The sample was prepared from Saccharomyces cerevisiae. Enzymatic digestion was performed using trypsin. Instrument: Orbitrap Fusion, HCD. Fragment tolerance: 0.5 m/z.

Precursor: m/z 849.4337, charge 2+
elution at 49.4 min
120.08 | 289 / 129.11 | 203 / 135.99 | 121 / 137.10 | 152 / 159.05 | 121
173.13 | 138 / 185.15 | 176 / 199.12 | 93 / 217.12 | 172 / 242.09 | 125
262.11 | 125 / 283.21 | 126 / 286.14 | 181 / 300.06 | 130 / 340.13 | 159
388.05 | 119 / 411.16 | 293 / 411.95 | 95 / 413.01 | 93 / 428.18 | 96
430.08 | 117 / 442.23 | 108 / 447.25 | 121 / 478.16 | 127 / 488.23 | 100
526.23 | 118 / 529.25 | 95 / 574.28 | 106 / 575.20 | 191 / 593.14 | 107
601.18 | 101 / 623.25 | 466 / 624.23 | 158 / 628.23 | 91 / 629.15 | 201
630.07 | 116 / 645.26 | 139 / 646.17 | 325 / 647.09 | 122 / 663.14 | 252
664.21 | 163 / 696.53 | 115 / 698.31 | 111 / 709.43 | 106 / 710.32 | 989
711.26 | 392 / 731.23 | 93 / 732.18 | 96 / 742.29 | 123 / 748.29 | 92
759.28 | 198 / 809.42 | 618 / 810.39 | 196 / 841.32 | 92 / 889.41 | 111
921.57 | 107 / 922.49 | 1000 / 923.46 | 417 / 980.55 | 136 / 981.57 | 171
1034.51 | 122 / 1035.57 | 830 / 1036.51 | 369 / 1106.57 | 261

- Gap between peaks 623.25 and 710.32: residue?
  The residue mass of serine (S) is 87.03, which matches the gap of 87.07.

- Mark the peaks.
  - 120.08: imm. F
- 137.10: y1-18
- 199.12: b2-18
- 217.12: b2
- 283.21: y3
- 340.13: y4
- 411.16: y5
- 478.16: b4
- 526.23: y6
- 574.28: b5-18
- 575.20: b5-17
- 623.25: y7
- 624.23: y7 isotope
- 645.26: b6-18
- 646.17: b6-17
- 647.09: b6-17 isotope
- 663.14: b6
- 710.32: y8
- 711.26: y8 isotope
- 748.29: a7
- 759.28: b7-17
- 809.42: y9
- 810.39: y9 isotope
- 889.41: b8
- 922.49: y10
- 923.46: y10 isotope
- 1035.57: y11
- 1036.51: y11 isotope
- 1106.57: y12

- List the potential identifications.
  TDFNNAILVSPDAGGAK[Label:13C(6)15N(2)] - 99%

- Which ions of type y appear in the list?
  y3, y4, y5, y6, y7, y8, y9, y10, y11 and y12.